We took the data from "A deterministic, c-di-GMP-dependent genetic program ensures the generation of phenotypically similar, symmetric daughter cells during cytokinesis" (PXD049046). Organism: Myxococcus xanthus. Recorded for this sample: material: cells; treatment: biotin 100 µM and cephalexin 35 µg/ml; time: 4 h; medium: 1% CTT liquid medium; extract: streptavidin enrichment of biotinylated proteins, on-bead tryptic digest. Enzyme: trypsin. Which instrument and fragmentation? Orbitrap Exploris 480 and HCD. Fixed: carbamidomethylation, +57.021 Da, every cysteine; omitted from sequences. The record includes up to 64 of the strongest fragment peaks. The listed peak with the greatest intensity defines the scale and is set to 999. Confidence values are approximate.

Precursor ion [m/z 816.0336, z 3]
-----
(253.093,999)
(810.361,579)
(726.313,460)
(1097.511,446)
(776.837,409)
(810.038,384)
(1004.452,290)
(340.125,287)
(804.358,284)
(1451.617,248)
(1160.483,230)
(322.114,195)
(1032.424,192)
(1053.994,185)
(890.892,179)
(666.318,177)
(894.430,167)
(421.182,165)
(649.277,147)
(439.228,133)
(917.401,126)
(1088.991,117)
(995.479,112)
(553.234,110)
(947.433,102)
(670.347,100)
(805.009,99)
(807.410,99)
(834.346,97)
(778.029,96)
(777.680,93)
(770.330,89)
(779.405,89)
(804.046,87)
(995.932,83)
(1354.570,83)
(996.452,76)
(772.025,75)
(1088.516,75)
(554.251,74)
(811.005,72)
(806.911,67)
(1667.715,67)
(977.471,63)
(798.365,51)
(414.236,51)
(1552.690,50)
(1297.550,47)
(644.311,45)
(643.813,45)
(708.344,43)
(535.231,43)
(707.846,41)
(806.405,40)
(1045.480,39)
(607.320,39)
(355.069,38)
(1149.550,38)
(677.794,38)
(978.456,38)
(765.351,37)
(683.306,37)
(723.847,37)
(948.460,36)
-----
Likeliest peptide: DHSVNLLDTPGHQDFSEDTYR (0.99)
Mods: none | Precursor error: -1.8 ppm | Matched intensity: 85% | Backbone bonds with an ion: 16 of 20 | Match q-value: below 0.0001 | Organism: Myxococcus xanthus | Neutral mass: 2445.079 Da | Stretches of unproven order: D1-H2, V4-N5, T19-R21
Peak annotations:
253.093 b2
322.114 b3-H2O
340.125 b3
414.236 internal SVNL
421.182 b4-H2O
439.228 y3
535.231 b5-H2O
553.234 b5
554.251 y4
643.813 b12++
644.311 b12++ 13C
649.277 y10++
666.318 b6
677.794 y11++
683.306 y5
707.846 b13++
708.344 b13++ 13C
726.313 y12++
765.351 b14++
770.330 y6
776.837 y13++
779.405 b7
810.038 prec-H2O+++
810.361 prec-NH3+++
834.346 y14++
890.892 y15++
894.430 b8
917.401 y7
947.433 y16++
977.471 b9-H2O
978.456 b9-NH3
995.479 b9
995.932 b18-NH3++
1004.452 b18++
1032.424 y8
1045.480 y18-NH3++
1053.994 y18++
1088.516 y19-H2O++
1088.991 y19-NH3++
1097.511 y19++
1149.550 b11
1160.483 y9
1297.550 y10
1354.570 y11
1451.617 y12
1552.690 y13
1667.715 y14